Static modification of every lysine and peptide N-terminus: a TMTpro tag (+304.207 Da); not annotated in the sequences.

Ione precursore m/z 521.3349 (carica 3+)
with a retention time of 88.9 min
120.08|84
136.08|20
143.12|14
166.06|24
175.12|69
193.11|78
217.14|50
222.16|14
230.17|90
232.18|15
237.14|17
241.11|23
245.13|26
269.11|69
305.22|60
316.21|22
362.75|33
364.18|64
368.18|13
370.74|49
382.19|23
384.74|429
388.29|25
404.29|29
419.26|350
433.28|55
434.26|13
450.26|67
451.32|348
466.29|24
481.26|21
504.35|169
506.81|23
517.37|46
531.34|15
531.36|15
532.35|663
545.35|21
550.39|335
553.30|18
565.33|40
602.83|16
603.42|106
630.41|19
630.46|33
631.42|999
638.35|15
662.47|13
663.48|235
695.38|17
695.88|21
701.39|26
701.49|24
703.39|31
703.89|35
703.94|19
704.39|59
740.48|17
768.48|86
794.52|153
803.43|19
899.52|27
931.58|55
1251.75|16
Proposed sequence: NIVHMLVK
Estimated probability: 0.99
Formula: C59[13C]14H126N14[15N]4O16S
Precursor error: +10.1 ppm
Backbone bonds with an ion: 7 of 7
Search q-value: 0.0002
Taxon: Mus musculus
Observed mass: 1560.983 Da
Residues the ladder does not order: none
What each peak is: int(ML-CO) 217.14 | int(VH) 237.14 | int(HM-CO) 241.11 | int(ML) 245.13 | int(HM) 269.11 | whole tag 305.22 | int(VHM) 368.18 | int(HML) 382.19 | b4 2+ 384.74 | b1 419.26 | b5 2+ 450.26 | y1 451.32 | y5 2+ 466.29 | int(IVHM) 481.26 | a2 504.35 | b6 2+ 506.81 | b2 532.35 | y2 550.39 | a3 603.42 | b3 631.42 | y3 663.48 | a4 740.48 | b4 768.48 | y4 794.52 | b5 899.52 | y5 931.58

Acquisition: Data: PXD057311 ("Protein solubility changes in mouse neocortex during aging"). organism=Mus musculus. Sample details: run type: fraction series; material: neocortex; fraction: basic pH fraction 42. Protease for the digest: trypsin. How were the spectra acquired? On Orbitrap Exploris 480, using HCD.